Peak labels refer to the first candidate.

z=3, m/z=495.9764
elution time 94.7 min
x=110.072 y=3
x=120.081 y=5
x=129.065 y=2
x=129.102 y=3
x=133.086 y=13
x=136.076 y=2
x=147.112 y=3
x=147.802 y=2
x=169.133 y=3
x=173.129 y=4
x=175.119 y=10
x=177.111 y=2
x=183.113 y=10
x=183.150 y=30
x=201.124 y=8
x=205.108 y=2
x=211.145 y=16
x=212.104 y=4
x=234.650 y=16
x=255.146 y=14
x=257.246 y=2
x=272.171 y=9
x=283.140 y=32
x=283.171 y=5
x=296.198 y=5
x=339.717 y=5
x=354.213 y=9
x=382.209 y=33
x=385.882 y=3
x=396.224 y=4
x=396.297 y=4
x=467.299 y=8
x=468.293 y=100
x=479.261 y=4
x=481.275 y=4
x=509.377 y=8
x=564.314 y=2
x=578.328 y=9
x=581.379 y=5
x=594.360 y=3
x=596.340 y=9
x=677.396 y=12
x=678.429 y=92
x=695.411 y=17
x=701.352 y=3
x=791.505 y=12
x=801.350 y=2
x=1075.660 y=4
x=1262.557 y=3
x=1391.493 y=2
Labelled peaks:
  175.119 y1 +R
  272.171 y2 +P
  468.293 y4 +PV
  234.650 y4 2+
  581.379 y5 +L
  678.429 y6 +P
  339.717 y6 2+
  791.505 y7 +L
  1075.660 y11
  201.124 b2 +VT
  596.340 b7
  695.411 b8 +V
  255.146 y2-NH3
  354.213 y3-NH3
  183.113 b2-H2O
  296.198 b3-H2O
  578.328 b7-H2O
  677.396 b8-H2O
  173.129 a2
  129.065 int GA
  183.150 int LP-CO
  211.145 int LP
  212.104 int PGG
  283.140 int PGGA
  382.209 int PGGAV
ID: VTLPGGAVLPLPVPR (confident, 99%)
Modifications: none
Molecular formula: C70H120N18O17
Explained intensity: 83%
Bonds covered: 9 of 14
Source protein: sn-glycerol-3-phosphate import ATP-binding protein UgpC (ugpC, A1B9Q7)
Location: 251-265

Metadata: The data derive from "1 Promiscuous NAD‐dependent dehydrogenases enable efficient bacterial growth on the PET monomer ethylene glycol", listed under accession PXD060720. Organism(s): Paracoccus denitrificans SD1. The sample: material: cells. The peptides come from proteins digested with trypsin. Data were collected with HCD fragmentation on Orbitrap Exploris 480.